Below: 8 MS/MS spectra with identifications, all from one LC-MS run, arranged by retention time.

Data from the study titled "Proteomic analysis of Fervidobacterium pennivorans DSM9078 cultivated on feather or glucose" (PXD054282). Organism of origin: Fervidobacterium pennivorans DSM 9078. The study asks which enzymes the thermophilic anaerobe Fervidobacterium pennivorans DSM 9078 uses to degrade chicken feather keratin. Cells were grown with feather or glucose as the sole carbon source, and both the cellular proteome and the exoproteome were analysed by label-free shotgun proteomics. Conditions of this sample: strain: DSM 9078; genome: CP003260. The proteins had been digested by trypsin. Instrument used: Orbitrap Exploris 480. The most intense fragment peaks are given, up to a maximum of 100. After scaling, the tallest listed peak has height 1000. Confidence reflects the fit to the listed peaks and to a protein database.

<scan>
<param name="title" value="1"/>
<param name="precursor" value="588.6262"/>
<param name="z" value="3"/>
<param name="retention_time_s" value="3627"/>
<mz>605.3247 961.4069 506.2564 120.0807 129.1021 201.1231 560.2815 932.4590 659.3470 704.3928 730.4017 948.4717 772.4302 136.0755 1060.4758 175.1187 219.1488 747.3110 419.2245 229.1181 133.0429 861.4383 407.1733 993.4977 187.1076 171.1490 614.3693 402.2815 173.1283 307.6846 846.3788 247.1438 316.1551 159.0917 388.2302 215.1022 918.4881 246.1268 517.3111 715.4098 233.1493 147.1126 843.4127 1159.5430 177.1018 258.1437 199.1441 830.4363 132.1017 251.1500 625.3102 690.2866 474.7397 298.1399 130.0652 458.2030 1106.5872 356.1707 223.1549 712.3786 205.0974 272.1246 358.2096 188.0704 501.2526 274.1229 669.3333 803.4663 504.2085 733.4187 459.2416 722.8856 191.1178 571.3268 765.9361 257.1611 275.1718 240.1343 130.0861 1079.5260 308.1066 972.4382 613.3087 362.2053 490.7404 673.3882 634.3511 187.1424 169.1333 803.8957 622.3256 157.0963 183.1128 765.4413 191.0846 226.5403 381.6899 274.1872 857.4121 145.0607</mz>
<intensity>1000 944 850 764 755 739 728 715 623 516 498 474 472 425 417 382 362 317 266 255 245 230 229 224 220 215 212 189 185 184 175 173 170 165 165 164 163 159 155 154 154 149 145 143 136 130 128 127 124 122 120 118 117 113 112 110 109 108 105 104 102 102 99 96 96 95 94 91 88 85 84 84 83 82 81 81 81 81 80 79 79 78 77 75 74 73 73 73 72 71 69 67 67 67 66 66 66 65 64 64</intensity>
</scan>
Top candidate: KMDEWGVDVVVSGSQK
Reliability: high, 99%
Matched peaks: y1-H2O = 129.1021; y1-NH3 = 130.0861; y1 = 147.1126; Imm-W = 159.0917; y2-H2O = 257.1611; y2-NH3 = 258.1437; internal GVD = 272.1246; y2 = 275.1718; y3 = 362.2053; y4 = 419.2245; internal WGVD = 458.2030; b4 = 504.2085; y5 = 506.2564; y6 = 605.3247; b5 = 690.2866; y7 = 704.3928; b6 = 747.3110; y8 = 803.4663; b7 = 846.3788; y9 = 918.4881; b8 = 961.4069; b9 = 1060.4758; b10 = 1159.5430

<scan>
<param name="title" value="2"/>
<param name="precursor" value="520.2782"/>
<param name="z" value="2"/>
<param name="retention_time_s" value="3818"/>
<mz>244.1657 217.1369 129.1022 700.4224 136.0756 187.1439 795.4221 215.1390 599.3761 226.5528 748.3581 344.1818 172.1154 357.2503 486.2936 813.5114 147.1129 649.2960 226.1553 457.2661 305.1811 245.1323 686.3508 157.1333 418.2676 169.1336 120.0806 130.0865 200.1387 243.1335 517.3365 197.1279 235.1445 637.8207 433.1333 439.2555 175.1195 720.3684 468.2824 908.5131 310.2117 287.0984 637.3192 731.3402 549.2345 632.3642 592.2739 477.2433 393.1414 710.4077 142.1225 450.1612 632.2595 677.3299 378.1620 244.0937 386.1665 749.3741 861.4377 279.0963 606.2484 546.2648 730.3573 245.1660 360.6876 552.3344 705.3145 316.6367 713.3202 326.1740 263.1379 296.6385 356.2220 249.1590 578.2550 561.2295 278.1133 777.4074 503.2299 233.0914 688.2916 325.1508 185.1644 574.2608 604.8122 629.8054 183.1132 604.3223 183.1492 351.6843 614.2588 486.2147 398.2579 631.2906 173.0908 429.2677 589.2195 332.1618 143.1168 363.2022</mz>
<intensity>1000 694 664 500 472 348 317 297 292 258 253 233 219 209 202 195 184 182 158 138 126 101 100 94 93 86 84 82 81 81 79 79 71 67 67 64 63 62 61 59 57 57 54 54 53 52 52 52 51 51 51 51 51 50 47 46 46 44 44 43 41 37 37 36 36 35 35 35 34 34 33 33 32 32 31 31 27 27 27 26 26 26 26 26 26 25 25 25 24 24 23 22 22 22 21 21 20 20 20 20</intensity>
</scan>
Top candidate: MIYDVLGTK
Reliability: high, 98%
Matched peaks: y1-H2O = 129.1022; y1-NH3 = 130.0865; Imm-Y = 136.0756; y1 = 147.1129; a2 = 217.1369; b2 = 245.1323; y3 = 305.1811; y4 = 418.2676; y5 = 517.3365; y6 = 632.3642; y7-H2O = 777.4074; y7 = 795.4221; y8 = 908.5131

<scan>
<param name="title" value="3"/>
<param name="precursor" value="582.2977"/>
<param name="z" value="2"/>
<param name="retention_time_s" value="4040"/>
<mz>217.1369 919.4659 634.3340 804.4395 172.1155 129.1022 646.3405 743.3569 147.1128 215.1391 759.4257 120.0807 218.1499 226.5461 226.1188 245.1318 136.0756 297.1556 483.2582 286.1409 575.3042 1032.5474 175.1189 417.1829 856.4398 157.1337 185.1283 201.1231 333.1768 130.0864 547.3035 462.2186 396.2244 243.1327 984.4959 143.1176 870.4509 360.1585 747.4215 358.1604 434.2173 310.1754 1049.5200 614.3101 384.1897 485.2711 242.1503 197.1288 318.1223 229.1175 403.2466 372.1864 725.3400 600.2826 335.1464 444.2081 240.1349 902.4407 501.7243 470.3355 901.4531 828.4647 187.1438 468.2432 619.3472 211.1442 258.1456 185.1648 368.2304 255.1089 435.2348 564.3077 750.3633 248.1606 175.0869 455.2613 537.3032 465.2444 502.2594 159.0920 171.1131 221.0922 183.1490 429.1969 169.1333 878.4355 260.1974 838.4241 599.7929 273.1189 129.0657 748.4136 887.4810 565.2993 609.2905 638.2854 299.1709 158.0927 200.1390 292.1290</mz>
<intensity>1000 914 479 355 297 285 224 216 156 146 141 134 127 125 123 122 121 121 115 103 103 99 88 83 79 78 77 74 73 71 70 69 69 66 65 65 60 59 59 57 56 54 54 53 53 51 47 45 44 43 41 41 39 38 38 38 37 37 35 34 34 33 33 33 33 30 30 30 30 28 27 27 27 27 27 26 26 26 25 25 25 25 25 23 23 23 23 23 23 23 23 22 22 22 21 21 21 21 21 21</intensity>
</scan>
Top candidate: MIDGISLVC[Carbamidomethyl]R
Reliability: high, 99%
Matched peaks: internal GI-CO = 143.1176; y1-NH3 = 158.0927; internal GI = 171.1131; y1 = 175.1189; internal IS = 201.1231; a2 = 217.1369; internal ID = 229.1175; internal GIS-H2O = 240.1349; b2 = 245.1318; internal GIS = 258.1456; internal IDG = 286.1409; y2-NH3 = 318.1223; y2 = 335.1464; b3 = 360.1585; b4 = 417.1829; y3 = 434.2173; y4 = 547.3035; y5 = 634.3340; y6 = 747.4215; y7 = 804.4395; y8-H2O = 901.4531; y8-NH3 = 902.4407; y8 = 919.4659; y9 = 1032.5474

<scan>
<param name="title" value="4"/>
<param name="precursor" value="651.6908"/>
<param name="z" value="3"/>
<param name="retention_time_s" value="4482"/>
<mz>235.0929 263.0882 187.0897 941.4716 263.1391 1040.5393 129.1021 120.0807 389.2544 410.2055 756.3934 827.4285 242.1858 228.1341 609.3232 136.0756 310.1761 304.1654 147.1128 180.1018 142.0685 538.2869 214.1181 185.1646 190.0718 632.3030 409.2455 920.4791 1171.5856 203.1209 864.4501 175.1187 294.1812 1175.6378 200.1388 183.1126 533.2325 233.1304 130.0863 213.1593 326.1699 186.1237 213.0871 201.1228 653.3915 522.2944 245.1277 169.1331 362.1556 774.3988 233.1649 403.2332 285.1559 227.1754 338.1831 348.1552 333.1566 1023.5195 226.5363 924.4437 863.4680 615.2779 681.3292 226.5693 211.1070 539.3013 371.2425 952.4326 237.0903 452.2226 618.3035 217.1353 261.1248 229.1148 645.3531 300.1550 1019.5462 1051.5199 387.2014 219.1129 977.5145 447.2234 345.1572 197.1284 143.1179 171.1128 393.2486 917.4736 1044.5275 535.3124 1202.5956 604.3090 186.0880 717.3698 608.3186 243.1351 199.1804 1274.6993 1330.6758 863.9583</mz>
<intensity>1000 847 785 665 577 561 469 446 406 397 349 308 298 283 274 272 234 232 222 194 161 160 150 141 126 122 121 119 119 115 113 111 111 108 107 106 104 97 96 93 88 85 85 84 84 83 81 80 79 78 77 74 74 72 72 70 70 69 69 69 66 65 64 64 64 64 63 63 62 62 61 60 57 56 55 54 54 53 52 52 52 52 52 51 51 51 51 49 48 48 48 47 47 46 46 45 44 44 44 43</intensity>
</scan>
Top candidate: LNVGSAHVGVVGNVENIFK
Reliability: fairly high, 85%
Matched peaks: Imm-F = 120.0807; y1-H2O = 129.1021; y1-NH3 = 130.0863; y1 = 147.1128; a2 = 200.1388; b2-NH3 = 211.1070; b2 = 228.1341; y2 = 294.1812; b3-NH3 = 310.1761; y3-H2O = 389.2544; y7 = 863.4680; b10-NH3 = 917.4736; y8 = 920.4791; y9 = 1019.5462; y11 = 1175.6378; y12 = 1274.6993

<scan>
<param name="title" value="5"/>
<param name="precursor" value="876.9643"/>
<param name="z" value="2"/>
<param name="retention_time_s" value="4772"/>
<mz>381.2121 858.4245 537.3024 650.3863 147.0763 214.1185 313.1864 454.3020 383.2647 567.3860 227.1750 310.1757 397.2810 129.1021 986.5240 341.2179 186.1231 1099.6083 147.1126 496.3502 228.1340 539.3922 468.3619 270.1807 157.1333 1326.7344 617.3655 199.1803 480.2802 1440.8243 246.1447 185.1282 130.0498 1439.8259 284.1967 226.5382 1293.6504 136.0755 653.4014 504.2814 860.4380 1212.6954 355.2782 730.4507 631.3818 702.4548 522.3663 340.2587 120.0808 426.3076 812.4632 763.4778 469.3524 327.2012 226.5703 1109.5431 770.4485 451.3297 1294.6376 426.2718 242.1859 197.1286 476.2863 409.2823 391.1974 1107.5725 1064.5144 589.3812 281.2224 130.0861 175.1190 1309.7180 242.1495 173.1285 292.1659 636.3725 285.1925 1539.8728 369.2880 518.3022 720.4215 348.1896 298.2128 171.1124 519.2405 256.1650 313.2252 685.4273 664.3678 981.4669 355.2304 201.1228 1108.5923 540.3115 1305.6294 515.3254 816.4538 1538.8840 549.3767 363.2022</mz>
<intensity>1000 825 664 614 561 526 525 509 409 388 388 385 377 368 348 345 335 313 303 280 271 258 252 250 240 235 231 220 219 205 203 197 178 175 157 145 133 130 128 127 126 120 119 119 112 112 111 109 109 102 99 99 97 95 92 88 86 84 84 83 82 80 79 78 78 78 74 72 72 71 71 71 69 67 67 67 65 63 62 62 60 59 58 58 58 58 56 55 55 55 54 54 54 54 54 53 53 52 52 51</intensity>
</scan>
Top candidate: AIAGIFKDYQGEITVQ
Reliability: fairly high, 85%
Matched peaks: Imm-F = 120.0808; y1-NH3 = 130.0498; Imm-Y = 136.0755; y1 = 147.0763; a2 = 157.1333; b2 = 185.1282; y2-H2O = 228.1340; y2 = 246.1447; b3 = 256.1650; a4 = 285.1925; b4 = 313.1864; b5 = 426.2718; b8 = 816.4538; b10 = 1107.5725; b12 = 1293.6504

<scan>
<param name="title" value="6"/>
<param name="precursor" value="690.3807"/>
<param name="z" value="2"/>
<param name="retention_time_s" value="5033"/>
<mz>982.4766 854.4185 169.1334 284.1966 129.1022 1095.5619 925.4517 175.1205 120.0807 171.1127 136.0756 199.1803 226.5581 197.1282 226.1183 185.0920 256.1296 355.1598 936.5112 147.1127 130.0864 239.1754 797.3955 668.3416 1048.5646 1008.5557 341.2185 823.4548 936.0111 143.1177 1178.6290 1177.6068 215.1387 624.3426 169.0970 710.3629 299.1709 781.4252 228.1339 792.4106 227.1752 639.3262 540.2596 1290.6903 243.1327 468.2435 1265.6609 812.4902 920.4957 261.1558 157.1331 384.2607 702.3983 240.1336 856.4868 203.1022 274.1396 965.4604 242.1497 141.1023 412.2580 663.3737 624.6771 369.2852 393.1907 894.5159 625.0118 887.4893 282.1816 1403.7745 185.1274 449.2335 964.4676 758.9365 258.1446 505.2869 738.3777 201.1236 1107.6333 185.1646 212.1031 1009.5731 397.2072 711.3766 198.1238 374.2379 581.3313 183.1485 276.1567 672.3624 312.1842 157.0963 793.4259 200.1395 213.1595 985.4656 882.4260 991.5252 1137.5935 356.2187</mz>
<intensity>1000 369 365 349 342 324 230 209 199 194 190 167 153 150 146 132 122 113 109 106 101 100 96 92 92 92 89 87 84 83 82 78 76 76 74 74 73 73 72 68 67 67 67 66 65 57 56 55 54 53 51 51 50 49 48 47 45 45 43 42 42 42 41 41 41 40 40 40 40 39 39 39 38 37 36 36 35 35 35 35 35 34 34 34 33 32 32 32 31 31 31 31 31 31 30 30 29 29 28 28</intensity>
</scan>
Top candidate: IGIIGAGSAVFSMR as its M+1 isotope
Reliability: high, 99%
Matched peaks: Imm-F = 120.0807; a2 = 143.1177; b2 = 171.1127; y1 = 175.1205; internal SAV-H2O = 240.1336; internal IGA = 242.1497; internal SAV = 258.1446; b3 = 284.1966; internal IGAG = 299.1709; internal GIIG = 341.2185; y3 = 393.1907; y4 = 540.2596; y5 = 639.3262; y6 = 710.3629; y7 = 797.3955; y8 = 854.4185; y9 = 925.4517; y10-H2O = 964.4676; y10 = 982.4766; y11 = 1095.5619; y13 = 1265.6609

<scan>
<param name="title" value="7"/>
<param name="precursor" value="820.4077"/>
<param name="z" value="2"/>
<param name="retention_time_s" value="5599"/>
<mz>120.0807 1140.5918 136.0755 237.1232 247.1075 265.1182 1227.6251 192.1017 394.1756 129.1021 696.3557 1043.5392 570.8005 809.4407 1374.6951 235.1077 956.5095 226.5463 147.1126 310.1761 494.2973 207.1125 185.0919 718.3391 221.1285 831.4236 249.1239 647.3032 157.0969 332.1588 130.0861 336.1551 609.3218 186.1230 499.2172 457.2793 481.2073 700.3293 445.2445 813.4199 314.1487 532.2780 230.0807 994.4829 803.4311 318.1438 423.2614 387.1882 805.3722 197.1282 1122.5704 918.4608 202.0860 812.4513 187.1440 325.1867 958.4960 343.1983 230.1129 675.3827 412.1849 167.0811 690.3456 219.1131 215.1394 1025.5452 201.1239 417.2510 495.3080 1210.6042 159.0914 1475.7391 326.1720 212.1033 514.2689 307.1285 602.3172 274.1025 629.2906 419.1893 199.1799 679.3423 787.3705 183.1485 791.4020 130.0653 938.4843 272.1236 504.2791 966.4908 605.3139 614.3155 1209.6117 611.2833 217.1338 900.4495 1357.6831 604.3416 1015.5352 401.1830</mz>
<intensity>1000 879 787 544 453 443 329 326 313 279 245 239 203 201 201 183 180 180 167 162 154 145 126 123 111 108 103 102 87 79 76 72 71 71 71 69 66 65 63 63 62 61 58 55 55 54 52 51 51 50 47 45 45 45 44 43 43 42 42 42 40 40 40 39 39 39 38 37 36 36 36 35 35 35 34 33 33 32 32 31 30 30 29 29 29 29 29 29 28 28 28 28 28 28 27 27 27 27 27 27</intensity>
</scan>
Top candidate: YTFSPSFLSDALYK as its M+1 isotope
Reliability: high, 99%
Matched peaks: Imm-F = 120.0807; y1-H2O = 129.1021; y1-NH3 = 130.0861; Imm-Y = 136.0755; y1 = 147.1126; internal SP-CO = 157.0969; internal SP-H2O = 167.0811; internal SP = 185.0919; internal LS = 201.1239; internal FS-CO = 207.1125; internal TF-CO = 221.1285; internal FS = 235.1077; a2 = 237.1232; b2-H2O = 247.1075; internal TF = 249.1239; b2 = 265.1182; internal SPS = 272.1236; internal SDA = 274.1025; y2 = 310.1761; internal FSP-H2O = 314.1487; internal TFS-H2O = 318.1438; internal FSP = 332.1588; internal TFS = 336.1551; internal LSDA = 387.1882; b3-H2O = 394.1756; b3 = 412.1849; internal FSPS = 419.1893; y3 = 423.2614; internal PSFL = 445.2445; b4-H2O = 481.2073; y4 = 494.2973; b4 = 499.2172; internal PSFLS = 532.2780; y10^2+ = 570.8005; y11-H2O^2+ = 605.3139; y5 = 609.3218; y11^2+ = 614.3155; internal PSFLSD = 647.3032; y6 = 696.3557; y7 = 809.4407; y8 = 956.5095; y9 = 1043.5392; y10 = 1140.5918; y11-H2O = 1209.6117; y11-NH3 = 1210.6042; y11 = 1227.6251; y12 = 1374.6951; y13 = 1475.7391

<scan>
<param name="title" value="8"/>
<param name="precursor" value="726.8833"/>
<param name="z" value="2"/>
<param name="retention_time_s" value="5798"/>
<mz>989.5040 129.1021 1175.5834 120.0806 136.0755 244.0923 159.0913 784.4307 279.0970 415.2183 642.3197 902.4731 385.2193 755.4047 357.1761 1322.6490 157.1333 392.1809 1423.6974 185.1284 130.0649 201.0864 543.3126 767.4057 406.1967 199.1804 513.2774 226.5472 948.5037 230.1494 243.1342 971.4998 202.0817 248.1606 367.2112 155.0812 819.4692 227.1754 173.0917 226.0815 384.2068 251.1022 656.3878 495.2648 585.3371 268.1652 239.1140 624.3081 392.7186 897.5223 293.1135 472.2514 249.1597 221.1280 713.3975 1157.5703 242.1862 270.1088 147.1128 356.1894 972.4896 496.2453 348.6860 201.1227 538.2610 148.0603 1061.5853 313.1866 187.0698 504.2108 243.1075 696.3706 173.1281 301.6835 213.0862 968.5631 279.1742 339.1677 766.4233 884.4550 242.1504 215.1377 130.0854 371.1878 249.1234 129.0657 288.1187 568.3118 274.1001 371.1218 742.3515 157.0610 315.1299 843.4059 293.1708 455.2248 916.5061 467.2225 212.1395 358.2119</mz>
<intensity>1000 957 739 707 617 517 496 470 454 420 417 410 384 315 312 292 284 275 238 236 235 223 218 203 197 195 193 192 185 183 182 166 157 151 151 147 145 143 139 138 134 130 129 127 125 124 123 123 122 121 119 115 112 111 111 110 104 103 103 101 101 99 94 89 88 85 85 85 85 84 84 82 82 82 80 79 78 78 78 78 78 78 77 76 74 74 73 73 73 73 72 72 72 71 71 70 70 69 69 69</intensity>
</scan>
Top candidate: YDLLEYLKPGIE
Reliability: high, 98%
Matched peaks: Imm-Y = 136.0755; y1 = 148.0603; y2-H2O = 243.1342; a2 = 251.1022; internal PGI = 268.1652; b2 = 279.0970; b3 = 392.1809; internal LEY = 406.1967; y4 = 415.2183; y5 = 543.3126; y8 = 948.5037; y9 = 1061.5853